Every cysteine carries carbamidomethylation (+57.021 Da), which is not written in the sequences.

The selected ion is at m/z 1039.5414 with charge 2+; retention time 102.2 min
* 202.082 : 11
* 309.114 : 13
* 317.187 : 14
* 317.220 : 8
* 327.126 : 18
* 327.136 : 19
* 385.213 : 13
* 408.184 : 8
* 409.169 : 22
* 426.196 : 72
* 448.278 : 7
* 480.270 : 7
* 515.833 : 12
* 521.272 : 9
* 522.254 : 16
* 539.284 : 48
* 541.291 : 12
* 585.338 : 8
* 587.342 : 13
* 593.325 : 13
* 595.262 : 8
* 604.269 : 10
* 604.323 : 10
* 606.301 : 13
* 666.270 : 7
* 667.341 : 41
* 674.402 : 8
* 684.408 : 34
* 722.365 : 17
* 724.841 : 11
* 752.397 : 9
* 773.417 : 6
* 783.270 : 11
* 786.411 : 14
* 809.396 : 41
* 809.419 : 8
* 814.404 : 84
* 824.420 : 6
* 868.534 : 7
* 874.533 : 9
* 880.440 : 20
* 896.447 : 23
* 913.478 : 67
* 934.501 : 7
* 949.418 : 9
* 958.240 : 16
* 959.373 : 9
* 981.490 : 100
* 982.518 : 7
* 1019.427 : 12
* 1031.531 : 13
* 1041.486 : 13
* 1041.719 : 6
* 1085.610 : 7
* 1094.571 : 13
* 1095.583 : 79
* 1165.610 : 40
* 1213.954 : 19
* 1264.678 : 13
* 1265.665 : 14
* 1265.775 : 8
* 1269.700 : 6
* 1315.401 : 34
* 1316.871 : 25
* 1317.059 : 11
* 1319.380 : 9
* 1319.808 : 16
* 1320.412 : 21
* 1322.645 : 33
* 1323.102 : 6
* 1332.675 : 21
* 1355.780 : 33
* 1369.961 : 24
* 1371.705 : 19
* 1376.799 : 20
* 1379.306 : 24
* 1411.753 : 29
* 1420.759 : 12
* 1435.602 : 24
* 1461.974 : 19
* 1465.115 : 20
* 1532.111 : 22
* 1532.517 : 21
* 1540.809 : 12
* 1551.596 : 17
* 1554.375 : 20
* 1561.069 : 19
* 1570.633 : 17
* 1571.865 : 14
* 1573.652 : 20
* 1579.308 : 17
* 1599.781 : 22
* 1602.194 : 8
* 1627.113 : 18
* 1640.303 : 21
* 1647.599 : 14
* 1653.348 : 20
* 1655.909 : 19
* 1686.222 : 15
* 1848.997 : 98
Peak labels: {"a2": 202.082, "b3-H2O": 309.114, "y3": 317.220, "b3": 327.126, "b4-H2O": 408.184, "b4-NH3": 409.169, "b4": 426.196, "b5-H2O": 521.272, "b5-NH3": 522.254, "b5": 539.284, "PVIQF internal": 585.338, "y5": 593.325, "b6": 667.341, "PVIQFV internal": 684.408, "y6": 722.365, "a7": 786.411, "y7": 809.396, "b7": 814.404, "y8": 880.440, "b8-NH3": 896.447, "b8": 913.478, "y9": 981.490, "y10": 1094.571, "y11": 1165.610, "y12": 1264.678, "b12": 1269.700, "y13": 1411.753, "y17": 1848.997}
Peptide: DNPVIQFVAITASEFEGLK
Match probability: 99%
Elemental formula: C95H148N22O30 | Calculated monoisotopic mass: 2077.0732 Da | Backbone bonds with an ion: 14 of 18 | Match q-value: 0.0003 | From protein: LOW QUALITY PROTEIN: apolipoprotein Bb, tandem duplicate 1 (apobb.1, A0A6P6RLQ1) | Residues: 3008-3026 | Precursor neutral mass: 2077.068 Da | Order not shown by the fragments: D1-N2, F15-E16, G17-K19

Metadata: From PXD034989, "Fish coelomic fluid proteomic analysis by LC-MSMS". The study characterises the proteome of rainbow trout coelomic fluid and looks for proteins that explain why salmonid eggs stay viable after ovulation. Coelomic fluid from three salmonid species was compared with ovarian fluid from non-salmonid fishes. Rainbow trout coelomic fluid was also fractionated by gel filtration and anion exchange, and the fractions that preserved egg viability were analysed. Whole fluids stacked on NuPAGE gel and in-gel trypsin digested; HPLC fractions digested in solution. nanoLC on Aurora C18 column with 120 min (fluids) or 40 min (fractions) gradient, timsTOF Pro PASEF DDA. The digestion used trypsin. Instrument used: timsTOF Pro.